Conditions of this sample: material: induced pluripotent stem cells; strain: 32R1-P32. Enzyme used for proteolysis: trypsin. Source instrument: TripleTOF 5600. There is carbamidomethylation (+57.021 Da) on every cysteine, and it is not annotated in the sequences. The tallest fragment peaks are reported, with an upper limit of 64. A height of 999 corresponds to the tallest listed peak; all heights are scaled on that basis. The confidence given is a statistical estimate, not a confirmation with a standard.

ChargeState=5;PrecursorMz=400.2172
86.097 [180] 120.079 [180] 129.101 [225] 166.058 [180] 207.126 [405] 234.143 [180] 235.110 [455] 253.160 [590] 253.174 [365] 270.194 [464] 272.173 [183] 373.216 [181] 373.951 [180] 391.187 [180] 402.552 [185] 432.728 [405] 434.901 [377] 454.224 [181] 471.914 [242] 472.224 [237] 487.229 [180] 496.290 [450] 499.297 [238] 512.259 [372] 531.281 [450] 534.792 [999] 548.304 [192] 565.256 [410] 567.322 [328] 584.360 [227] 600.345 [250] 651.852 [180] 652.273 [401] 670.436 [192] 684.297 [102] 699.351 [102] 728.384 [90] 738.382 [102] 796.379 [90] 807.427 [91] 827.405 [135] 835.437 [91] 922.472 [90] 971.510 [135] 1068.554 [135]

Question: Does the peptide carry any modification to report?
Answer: No reportable modification.

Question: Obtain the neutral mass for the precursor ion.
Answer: Take the m/z, subtract 1.00728, multiply what remains by 5, and you get 1996.050 Da.

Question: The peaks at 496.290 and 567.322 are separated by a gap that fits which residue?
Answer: The separation is 71.032, consistent with alanine (A) at residue mass 71.037.

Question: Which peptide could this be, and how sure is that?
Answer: LRPEAQPHPSAGPKPAESK
Confidence in the match: 0.99

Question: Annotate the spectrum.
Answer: 86.097 = imm L/I, 234.143 = y2, 270.194 = b2, 402.552 = y12³⁺, 434.901 = y13³⁺, 496.290 = b4, 531.281 = y5, 534.792 = y11²⁺, 567.322 = b5, 651.852 = y13²⁺, 971.510 = y10, 1068.554 = y11

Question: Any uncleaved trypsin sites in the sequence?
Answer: No missed cleavages.

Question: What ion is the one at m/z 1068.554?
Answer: m/z 1068.554 is due to y11, that is, the last 11 residues (PSAGPKPAESK), charge 1+.